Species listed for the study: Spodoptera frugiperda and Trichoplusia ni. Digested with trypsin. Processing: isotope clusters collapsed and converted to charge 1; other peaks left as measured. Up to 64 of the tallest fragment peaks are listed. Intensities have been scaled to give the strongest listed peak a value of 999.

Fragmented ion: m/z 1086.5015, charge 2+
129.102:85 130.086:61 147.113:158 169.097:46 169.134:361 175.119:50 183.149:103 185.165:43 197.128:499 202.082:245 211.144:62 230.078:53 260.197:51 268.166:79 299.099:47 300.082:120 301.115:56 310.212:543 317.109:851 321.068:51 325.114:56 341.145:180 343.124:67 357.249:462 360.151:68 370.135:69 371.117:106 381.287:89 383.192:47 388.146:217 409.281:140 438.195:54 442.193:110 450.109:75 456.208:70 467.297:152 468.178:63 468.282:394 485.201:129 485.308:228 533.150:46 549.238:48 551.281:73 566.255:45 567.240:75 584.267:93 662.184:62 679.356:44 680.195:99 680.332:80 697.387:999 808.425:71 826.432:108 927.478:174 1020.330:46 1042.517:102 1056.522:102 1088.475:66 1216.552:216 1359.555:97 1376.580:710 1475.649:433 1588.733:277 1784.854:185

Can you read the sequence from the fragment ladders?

Since the precursor at m/z 1086.5015 has charge 2+, its neutral mass is 2170.988 Da.

y series, read from the C-terminus, starting from water plus a proton (19.018):
y1 147.113: +128.095 = K
y2 260.197: +113.084 = L/I
y3 357.249: +97.052 = P
y4 485.308: +128.059 = Q
y6 697.387: +212.079 = a mass that would fit D + P
y7 826.432: +129.045 = E
y8 927.478: +101.046 = T
y9 1056.522: +129.044 = E
y10 1216.552: +160.030 = C(+57.02)
y11 1376.580: +160.028 = C(+57.02)
y12 1475.649: +99.069 = V
y13 1588.733: +113.084 = L/I
y15 1784.854: +196.121 = a mass that would fit P + V
Step from the last y ion to MH+: 387.14 = an unassigned stretch

b series, read from the N-terminus, beginning at a proton (1.007):
b2 202.082: +201.075 = a mass that would fit N + S
b3 317.109: +115.027 = D
b4 388.146: +71.037 = A
b5 485.201: +97.055 = P
b6 584.267: +99.066 = V

Result: (201.075 Da)DAPVLVC(cam)C(cam)ETE(212.079 Da)QPLK, incomplete where a mass is shown. Mass does not tell L from I, so L stands for either.

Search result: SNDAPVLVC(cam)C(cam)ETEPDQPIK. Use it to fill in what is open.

SN weighs 201.075, for the gap of 201.075.
PD weighs 212.080, for the gap of 212.079.
Total: 2170.987 Da calculated, 2170.988 Da from the precursor.

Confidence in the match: 0.99
Marked peaks: y6+ = 697.387; b3+ = 317.109; y11+ = 1376.580; int PVL = 310.212; int PV = 197.128; y3+ = 357.249; y12+ = 1475.649; y4-NH3+ = 468.282; int PV-CO = 169.134; y13+ = 1588.733; b2+ = 202.082; y4+ = 485.308; b4+ = 388.146; y10+ = 1216.552; y15+ = 1784.854; int PDQ = 341.145; y8+ = 927.478; y1+ = 147.113; y4-H2O+ = 467.297; int PVLV = 409.281; b5+ = 485.201; b3-NH3+ = 300.082; y7+ = 826.432; b4-NH3+ = 371.117; int PI-CO = 183.149; y9+ = 1056.522; y11-NH3+ = 1359.555; b6+ = 584.267; y1-H2O+ = 129.102; int APV = 268.166; b6-NH3+ = 567.240; int C(cam)C(cam)E = 450.109; int PDQPI = 551.281; y7-H2O+ = 808.425; b4-H2O+ = 370.135; a4+ = 360.151; int PI = 211.144; y1-NH3+ = 130.086; int NDA = 301.115; int PDQP = 438.195; int ND = 230.078; y2+ = 260.197; int C(cam)C(cam) = 321.068; b3-H2O+ = 299.099; int DAPV = 383.192; int AP = 169.097; b6-H2O+ = 566.255